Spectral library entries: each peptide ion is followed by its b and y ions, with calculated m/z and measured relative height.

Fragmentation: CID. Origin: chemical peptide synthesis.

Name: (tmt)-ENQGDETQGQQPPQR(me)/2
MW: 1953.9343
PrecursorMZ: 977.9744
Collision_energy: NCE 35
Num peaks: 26
359.213 90 b1
414.246 30 y3
473.256 80 b2
511.299 460 y4
601.314 120 b3
639.357 90 y5
658.336 70 b4
677.821 20 y12^2
767.416 40 y6
773.363 999 b5
824.437 220 y7
902.405 250 b6
952.496 80 y8
1003.453 80 b7
1053.544 230 y9
1131.512 180 b8
1182.586 709 y10
1188.533 70 b9
1297.613 50 y11
1316.592 210 b10
1354.635 160 y12
1444.650 599 b11
1482.693 30 y13
1541.703 10 b12
1596.736 100 y14
1766.814 40 b14

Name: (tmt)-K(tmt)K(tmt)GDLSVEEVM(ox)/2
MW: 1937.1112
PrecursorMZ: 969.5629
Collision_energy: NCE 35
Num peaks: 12
587.428 10 b1
615.413 10 b5^2
658.929 40 b6^2
708.463 40 b7^2
709.307 20 y6
772.984 170 b8^2
822.391 20 y7
837.506 440 b9^2
887.040 250 b10^2
937.418 999 y8
944.686 10 b2
1116.734 90 b4

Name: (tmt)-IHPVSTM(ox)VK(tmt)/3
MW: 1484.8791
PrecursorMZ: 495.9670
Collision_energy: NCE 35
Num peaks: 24
240.660 20 b2^2
289.187 100 b3^2
311.693 160 y3^2
338.721 659 b4^2
343.254 60 b1
362.217 160 y4^2
376.276 689 y1
382.237 180 b5^2
405.733 110 y5^2
432.761 70 b6^2
475.344 779 y2
480.313 999 b2
503.794 150 y7^2
506.278 390 b7^2
555.813 240 b8^2
572.323 10 y8^2
577.366 30 b3
622.380 230 y3
676.434 380 b4
723.427 140 y4
763.466 80 b5
810.459 579 y5
864.514 30 b6
909.528 10 y6

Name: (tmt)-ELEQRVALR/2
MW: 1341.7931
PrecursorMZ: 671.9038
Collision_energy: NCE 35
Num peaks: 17
359.240 379 y3
371.738 103 y6^2
443.253 103 b5^2
458.309 138 y4
472.297 172 b2
492.787 896 b6^2
528.306 138 b7^2
584.848 379 b8^2
601.339 999 b3
614.410 69 y5
729.398 69 b4
742.468 517 y6
871.511 34 y7
885.499 138 b5
984.595 207 y8
1055.605 69 b7
1168.689 551 b8

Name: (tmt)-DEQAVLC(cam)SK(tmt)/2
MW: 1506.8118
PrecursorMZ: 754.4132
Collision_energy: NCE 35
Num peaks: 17
345.197 290 b1
376.276 190 y1
463.308 290 y2
474.240 330 b2
582.318 20 y8^2
602.298 490 b3
623.338 599 y3
673.335 739 b4
736.422 999 y4
772.404 719 b5
835.491 490 y5
885.488 430 b6
906.528 420 y6
1034.587 310 y7
1045.519 150 b7
1132.551 80 b8
1163.629 290 y8

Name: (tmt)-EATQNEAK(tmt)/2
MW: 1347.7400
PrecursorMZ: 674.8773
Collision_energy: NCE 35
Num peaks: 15
359.213 719 b1
376.276 619 y1
430.250 659 b2
447.313 999 y2
495.775 40 y7^2
531.298 340 b3
576.355 360 y3
659.356 779 b4
690.398 500 y4
773.399 320 b5
818.457 340 y5
902.442 979 b6
919.505 480 y6
973.479 579 b7
990.542 859 y7

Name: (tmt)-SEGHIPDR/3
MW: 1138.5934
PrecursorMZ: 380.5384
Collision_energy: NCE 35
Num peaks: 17
175.119 270 y1
194.103 10 y3^2
250.645 50 y4^2
290.146 20 y2
317.202 20 b1
319.174 40 y5^2
320.666 999 b4^2
347.685 250 y6^2
387.199 719 y3
412.206 10 y7^2
425.735 30 b6^2
446.245 150 b2
483.248 150 b7^2
500.283 170 y4
503.266 120 b3
640.325 330 b4
753.409 10 b5

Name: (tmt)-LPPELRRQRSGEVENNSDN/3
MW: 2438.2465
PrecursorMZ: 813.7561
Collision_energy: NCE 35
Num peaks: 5
343.254 100 b1
666.402 400 b4
731.944 999 b10^2
887.433 200 y15^2
1049.007 100 y18^2

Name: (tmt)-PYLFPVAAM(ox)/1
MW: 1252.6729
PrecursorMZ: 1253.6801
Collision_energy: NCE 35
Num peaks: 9
490.286 130 b2
504.249 40 y5
603.370 340 b3
651.317 30 y6
750.439 999 b4
847.492 40 b5
946.560 300 b6
1017.597 440 b7
1088.634 569 b8

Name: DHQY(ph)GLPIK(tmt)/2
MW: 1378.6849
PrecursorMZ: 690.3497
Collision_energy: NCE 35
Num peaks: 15
253.093 80 b2
376.276 250 y1
381.152 50 b3
489.360 30 y2
564.307 100 y7^2
586.413 999 y3
624.181 100 b4
632.836 260 y8^2
681.203 320 b5
699.497 30 y4
756.518 160 y5
794.287 569 b6
891.340 20 b7
999.548 140 y6
1004.424 120 b8